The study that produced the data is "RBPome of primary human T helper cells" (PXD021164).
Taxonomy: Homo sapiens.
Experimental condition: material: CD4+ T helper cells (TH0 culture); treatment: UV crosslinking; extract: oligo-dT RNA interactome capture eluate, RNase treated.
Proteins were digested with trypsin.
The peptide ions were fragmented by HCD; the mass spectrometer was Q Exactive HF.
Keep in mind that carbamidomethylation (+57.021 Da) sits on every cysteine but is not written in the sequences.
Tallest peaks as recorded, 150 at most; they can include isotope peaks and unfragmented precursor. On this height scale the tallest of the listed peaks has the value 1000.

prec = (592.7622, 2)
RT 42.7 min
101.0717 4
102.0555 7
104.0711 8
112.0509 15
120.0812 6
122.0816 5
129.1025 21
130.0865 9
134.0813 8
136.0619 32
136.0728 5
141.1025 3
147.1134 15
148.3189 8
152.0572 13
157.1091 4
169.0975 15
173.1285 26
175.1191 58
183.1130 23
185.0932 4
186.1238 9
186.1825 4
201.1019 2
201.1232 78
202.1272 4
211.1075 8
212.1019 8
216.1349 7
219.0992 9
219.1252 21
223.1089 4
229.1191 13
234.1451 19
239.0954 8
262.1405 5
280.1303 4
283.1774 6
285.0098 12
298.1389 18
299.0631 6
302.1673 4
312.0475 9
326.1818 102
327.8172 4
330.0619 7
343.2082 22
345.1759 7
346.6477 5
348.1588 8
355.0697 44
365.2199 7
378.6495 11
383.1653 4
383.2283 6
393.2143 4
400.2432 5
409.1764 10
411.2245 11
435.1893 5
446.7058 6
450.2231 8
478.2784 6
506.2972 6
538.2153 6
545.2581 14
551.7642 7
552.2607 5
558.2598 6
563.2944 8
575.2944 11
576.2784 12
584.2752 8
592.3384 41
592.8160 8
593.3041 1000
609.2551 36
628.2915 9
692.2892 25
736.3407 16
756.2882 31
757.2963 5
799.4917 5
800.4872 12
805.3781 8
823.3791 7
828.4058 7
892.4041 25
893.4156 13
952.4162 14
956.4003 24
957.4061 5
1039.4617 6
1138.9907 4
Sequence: EVSLM[Oxidation]AEM[Oxidation]DK, very strong, 99%
PTMs: oxidation on M5 and oxidation on M8
Calculated monoisotopic mass: 1183.5101 Da
Precursor error: -0.2 ppm
Share of listed intensity explained: 20%
Bonds covered: 8 of 9
Protein: SPATS2-like protein (SPATS2L, Q9NUQ6)
Location: 268-277
Order taken from the database: E1-V2
Annotation:
102.0555	a1
129.1025	y1-H2O
130.0865	y1-NH3
147.1134	y1
201.1232	a2
202.1272	a2+i
211.1075	b2-H2O
229.1191	b2
262.1405	y2
298.1389	b3-H2O
345.1759	y3-CH4SO
346.6477	y6-CH4SO(2+)
348.1588	int. SLM[Oxidation]
378.6495	y6(2+)
409.1764	y3
411.2245	b4-H2O
435.1893	y7(2+)
538.2153	y4
545.2581	y5-CH4SO
558.2598	b5-H2O
576.2784	b5
609.2551	y5
692.2892	y6-CH4SO
756.2882	y6
757.2963	y6+i
805.3781	y7-CH4SO
892.4041	y8-CH4SO
956.4003	y8
957.4061	y8+i